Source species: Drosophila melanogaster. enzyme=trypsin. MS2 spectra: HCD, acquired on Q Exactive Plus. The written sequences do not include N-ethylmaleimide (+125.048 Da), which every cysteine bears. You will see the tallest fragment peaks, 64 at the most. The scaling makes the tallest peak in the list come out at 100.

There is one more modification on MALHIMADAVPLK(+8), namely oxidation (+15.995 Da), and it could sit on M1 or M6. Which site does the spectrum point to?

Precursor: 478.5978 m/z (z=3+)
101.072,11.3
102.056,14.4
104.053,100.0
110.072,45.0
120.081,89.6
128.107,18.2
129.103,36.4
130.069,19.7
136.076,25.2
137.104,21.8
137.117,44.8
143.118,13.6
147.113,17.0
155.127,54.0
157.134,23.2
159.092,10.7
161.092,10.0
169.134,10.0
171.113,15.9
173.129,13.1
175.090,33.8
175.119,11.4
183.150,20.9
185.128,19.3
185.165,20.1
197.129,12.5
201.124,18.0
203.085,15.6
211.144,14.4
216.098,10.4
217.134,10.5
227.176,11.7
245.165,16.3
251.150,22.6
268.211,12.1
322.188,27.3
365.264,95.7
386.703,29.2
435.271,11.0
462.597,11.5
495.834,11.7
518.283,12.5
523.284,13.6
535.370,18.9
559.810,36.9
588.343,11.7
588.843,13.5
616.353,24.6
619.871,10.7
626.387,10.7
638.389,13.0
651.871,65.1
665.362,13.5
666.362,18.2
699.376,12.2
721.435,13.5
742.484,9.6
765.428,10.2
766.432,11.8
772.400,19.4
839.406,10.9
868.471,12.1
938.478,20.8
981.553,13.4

Putting the modification on M6 matches y10++ at 559.810, y11++ at 616.353 and y12++ at 651.871; putting it on M1 does not. MALHIM(ox)ADAVPLK(+8), modified at M6.

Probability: 99%
Fragment matches: 155.127 = y1+ | 268.211 = y2+ | 365.264 = y3+ | 535.370 = y5+ | 721.435 = y7+ | 868.471 = y8+ | 981.553 = y9+ | 559.810 = y10++ | 616.353 = y11++ | 651.871 = y12++ | 203.085 = b2+ | 137.117 = y1-H2O+ | 619.871 = y12-CH4SO++ | 175.090 = a2+ | 322.188 = internal ALH | 435.271 = internal ALHI | 104.053 = imm M | 110.072 = imm H